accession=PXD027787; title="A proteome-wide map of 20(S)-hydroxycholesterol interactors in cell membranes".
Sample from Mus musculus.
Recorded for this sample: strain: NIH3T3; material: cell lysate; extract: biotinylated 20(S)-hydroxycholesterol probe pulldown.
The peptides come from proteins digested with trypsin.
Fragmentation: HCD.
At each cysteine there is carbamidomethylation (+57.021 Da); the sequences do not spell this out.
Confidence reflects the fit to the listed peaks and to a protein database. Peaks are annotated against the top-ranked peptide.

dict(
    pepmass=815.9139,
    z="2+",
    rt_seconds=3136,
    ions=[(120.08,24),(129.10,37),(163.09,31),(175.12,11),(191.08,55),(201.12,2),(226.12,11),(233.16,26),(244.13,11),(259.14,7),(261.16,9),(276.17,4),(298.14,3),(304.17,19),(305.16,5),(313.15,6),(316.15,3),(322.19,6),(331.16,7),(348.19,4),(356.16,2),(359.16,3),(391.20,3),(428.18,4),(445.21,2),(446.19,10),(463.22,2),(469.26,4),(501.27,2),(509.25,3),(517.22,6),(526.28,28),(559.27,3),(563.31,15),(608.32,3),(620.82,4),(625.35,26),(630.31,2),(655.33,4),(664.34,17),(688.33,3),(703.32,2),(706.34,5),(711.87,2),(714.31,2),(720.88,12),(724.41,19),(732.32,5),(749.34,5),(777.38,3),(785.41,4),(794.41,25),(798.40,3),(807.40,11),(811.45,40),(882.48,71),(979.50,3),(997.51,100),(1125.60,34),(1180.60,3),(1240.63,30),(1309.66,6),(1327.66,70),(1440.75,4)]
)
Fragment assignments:
997.51	y9
882.48	y8
1327.66	y12
191.08	b1
811.45	y7
1125.60	y10
163.09	a1
1240.63	y11
526.28	y4
625.35	y5
794.41	y7-NH3
120.08	Imm-F
724.41	y6
304.17	b2
664.34	y12(2+)
563.31	y10(2+)
720.88	y13(2+)
244.13	int(DK)
807.40	parent-NH3(2+)
175.12	y1
446.19	int(SDKD)
331.16	int(SDK)
313.15	int(SDK-H2O)
322.19	y2
732.32	b6-NH3
749.34	b6
305.16	y2-NH3
276.17	a2
1440.75	y13
469.26	y3
620.82	y11(2+)
298.14	int(ISD-H2O)
509.25	y4-NH3
979.50	y9-H2O
359.16	int(DKD)
608.32	y5-NH3
316.15	int(ISD)
391.20	b3
445.21	b8-H2O(2+)
711.87	y13-H2O(2+)
201.12	int(IS)
Proposed peptide: (carb)-FISDKDASVVGFFR
ID confidence: 90%
Mods: carbamylation on the N-terminus
Calculated mass: 1629.8151 Da
Share of listed intensity explained: 83%
Organism: Mus musculus
Order not fixed by the main ion series: none